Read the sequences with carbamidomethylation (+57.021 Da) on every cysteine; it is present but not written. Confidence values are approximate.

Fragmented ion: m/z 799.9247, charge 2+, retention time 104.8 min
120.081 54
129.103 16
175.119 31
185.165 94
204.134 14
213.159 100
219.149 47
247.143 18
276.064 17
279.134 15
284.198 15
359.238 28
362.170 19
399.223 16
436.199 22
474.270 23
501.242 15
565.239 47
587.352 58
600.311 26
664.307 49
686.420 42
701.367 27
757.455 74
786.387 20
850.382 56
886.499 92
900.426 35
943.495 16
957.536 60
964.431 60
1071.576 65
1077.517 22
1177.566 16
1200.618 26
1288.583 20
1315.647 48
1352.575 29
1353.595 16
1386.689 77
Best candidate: VLADENAEAVIDAIR
Reliability: very strong, 99%
Lower-ranked matches: n/a
Chemical formula: C68H115N19O25
Precursor error: +2.3 ppm
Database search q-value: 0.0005
Measured neutral mass: 1597.835 Da
Specificity: one end was not made by the enzyme
Residues the ladder does not order: V1-L2, A13-I14
Fragment matches: 175.119 (y1), 359.238 (y3), 474.270 (y4), 587.352 (y5), 686.420 (y6), 757.455 (y7), 886.499 (y8), 957.536 (y9), 1071.576 (y10), 1200.618 (y11), 1315.647 (y12), 1386.689 (y13), 213.159 (b2), 284.198 (b3), 399.223 (b4), 185.165 (a2)

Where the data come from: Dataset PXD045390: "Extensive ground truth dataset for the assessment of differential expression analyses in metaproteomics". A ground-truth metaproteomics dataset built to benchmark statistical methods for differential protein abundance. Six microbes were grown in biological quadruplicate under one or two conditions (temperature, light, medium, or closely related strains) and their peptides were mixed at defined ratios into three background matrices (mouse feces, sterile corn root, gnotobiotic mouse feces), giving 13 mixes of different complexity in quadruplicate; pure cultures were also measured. The digest was prepared with trypsin. Spectra were acquired by HCD fragmentation; the instrument was Orbitrap Exploris 480.